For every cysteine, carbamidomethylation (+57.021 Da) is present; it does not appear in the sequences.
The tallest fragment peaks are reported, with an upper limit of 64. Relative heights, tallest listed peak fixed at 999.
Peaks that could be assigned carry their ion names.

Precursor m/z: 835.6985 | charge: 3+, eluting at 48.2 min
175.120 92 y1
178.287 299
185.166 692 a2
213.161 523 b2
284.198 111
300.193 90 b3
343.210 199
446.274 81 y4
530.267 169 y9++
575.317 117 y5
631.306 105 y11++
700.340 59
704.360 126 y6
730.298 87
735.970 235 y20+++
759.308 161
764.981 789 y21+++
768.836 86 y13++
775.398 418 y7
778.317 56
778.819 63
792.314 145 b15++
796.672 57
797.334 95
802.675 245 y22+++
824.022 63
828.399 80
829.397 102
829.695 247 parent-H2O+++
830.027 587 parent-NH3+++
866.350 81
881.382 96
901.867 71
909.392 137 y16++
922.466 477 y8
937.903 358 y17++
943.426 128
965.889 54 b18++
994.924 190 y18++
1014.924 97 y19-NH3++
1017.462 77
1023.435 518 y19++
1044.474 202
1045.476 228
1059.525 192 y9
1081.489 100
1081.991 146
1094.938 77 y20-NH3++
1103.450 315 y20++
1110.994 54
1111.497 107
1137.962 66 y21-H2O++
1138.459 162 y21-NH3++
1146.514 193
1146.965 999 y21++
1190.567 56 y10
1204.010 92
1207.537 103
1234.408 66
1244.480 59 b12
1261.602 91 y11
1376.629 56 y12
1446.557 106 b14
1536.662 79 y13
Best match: VLSCGNGGSHCDAMHFAEELTGR
ID confidence: 99%
Not ruled out: none
Elemental formula: C101H157N33O36S3
Calculated mass: 2504.0631 Da
Backbone bonds with an ion: 18 of 22
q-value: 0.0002
Source protein: Phosphoheptose isomerase (gmhA, P63225)
Position in protein: 47-69
Neutral mass: 2504.074 Da
Stretches of unproven order: G8-H10, L20-G22
Likely co-fragmented peptide: LVAMGGIGHTSCLYTDQDNQPAR [z=3] - b3 284.198, y3 343.210, y6 700.340, y7 828.399, y8 943.426, y9 1044.474, y10 1207.537

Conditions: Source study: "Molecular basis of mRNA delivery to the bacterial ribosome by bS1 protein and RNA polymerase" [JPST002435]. The biological material was derived from Escherichia coli. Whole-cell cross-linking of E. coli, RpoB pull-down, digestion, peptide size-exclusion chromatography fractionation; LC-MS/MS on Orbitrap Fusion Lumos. Experimental condition: fraction: peptide SEC fraction 8. Digestion: trypsin. Spectra were acquired by HCD fragmentation; the instrument was Orbitrap Fusion Lumos.